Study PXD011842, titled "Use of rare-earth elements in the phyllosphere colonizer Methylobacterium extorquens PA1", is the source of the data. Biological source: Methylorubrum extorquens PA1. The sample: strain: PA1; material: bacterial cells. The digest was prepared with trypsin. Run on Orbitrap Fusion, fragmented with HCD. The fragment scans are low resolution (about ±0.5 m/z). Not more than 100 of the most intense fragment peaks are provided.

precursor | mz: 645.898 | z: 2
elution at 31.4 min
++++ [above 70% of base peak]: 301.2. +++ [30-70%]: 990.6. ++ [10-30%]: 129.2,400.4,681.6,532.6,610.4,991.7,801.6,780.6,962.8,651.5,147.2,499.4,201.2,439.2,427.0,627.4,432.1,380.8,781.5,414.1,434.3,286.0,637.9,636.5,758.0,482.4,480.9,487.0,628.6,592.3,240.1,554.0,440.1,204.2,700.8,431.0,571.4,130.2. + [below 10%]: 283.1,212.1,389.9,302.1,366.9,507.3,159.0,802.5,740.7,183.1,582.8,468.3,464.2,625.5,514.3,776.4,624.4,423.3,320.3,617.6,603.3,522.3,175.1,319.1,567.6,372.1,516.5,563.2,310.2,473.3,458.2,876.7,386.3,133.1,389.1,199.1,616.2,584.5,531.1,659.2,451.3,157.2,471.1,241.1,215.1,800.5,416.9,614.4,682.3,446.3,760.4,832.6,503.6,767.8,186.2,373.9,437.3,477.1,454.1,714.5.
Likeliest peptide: RKLPADVPLPGK - 0.98
Modifications: none; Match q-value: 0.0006; Protein: Large ribosomal subunit protein uL3 (rplC, A9W4Q1); Location: 210-221; Order not fixed by the main ion series: R1-D6, P8-L9
Ion assignments: 147.2 = y1, 204.2 = y2, 301.2 = y3, 610.4 = y6, 780.6 = b7, 990.6 = b9, 186.2 = y2-H2O, 129.2 = a1 or y1-H2O, 991.7 = b9 isotope